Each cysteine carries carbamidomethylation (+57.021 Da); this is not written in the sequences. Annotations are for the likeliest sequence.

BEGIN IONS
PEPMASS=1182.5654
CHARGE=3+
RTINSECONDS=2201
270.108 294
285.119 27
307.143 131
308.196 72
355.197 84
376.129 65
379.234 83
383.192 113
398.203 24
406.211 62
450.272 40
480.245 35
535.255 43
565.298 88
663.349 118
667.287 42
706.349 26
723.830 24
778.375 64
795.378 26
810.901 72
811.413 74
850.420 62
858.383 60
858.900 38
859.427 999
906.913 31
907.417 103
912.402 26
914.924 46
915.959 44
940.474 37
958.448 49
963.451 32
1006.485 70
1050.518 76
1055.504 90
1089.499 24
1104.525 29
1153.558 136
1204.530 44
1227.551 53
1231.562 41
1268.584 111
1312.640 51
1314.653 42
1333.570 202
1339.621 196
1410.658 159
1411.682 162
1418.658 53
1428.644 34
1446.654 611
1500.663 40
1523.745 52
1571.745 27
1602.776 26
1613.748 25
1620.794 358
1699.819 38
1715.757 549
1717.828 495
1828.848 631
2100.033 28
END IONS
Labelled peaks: 307.143 y(2); 406.211 y(3); 535.255 y(4); 663.349 y(5); 778.375 y(6); 907.417 y(7); 1006.485 y(8); 1153.558 y(9); 1268.584 y(10); 1339.621 y(11); 1410.658 y(12); 1523.745 y(13); 1620.794 y(14); 810.901 y(14)²⁺; 859.427 y(15)²⁺; 2100.033 y(19); 1050.518 y(19)²⁺; 376.129 b(3); 1089.499 b(9); 1204.530 b(10); 1333.570 b(11); 667.287 b(11)²⁺; 1446.654 b(12); 723.830 b(12)²⁺; 1715.757 b(15); 858.383 b(15)²⁺; 1828.848 b(16); 914.924 b(16)²⁺; 963.451 b(17)²⁺; 1602.776 y(14)-H2O; 850.420 y(15)-H2O²⁺; 1428.644 b(12)-H2O; 1418.658 a(12); 270.108 int(PGD); 308.196 int(LPP); 379.234 int(PPLA); 383.192 int(LPGD); 450.272 int(PPLAA); 480.245 int(PGDLP); 565.298 int(PPLAAD)
Peptide: SQCLSEVERDELPGDLPPLAADFVEDKEVCK
Match confidence: very strong, 99%
Monoisotopic mass: 3544.6702 Da
Precursor error: +1.2 ppm
Explained intensity: 79%
Order taken from the database: S1-C3, L4-R9, P13-D15, C30-K31

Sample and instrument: The biological source of the sample is Ursus arctos arctos. Experimental condition: material: blood plasma (EDTA); extract: 50K MWCO filter permeate. The protease used was trypsin. For these measurements the instrument was Q Exactive HF and fragmentation was done by HCD.